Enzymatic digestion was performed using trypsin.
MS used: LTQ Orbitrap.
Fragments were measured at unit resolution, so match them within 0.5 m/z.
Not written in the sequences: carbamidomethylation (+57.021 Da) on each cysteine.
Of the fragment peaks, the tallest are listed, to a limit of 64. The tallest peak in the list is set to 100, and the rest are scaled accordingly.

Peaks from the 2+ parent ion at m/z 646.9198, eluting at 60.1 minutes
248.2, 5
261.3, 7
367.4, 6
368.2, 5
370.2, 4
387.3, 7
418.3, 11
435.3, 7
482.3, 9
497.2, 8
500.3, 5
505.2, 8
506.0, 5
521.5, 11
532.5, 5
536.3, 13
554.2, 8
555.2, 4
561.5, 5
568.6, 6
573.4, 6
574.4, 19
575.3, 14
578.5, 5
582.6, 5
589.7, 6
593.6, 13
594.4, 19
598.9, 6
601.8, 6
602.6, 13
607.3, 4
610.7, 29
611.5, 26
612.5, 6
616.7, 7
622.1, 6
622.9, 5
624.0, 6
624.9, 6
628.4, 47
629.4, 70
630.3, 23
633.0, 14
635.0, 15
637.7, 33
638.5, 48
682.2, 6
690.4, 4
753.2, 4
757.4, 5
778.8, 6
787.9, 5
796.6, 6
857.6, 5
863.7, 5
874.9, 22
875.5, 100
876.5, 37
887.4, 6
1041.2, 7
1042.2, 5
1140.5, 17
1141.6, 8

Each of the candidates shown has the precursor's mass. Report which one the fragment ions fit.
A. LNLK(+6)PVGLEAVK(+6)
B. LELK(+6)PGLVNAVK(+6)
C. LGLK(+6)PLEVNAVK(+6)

C = LGLK(+6)PLEVNAVK(+6). The counts of b and y ions that match are 4 for A, 5 for B and 11 for C.

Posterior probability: 0.99
Matched peaks: 418.3 is b4, 505.2 is y9^2, 521.5 is b10^2, 536.3 is y5, 628.4 is b6, 637.7 is parent-H2O^2, 757.4 is b7, 857.6 is y8-H2O, 875.5 is y8, 876.5 is y8 13C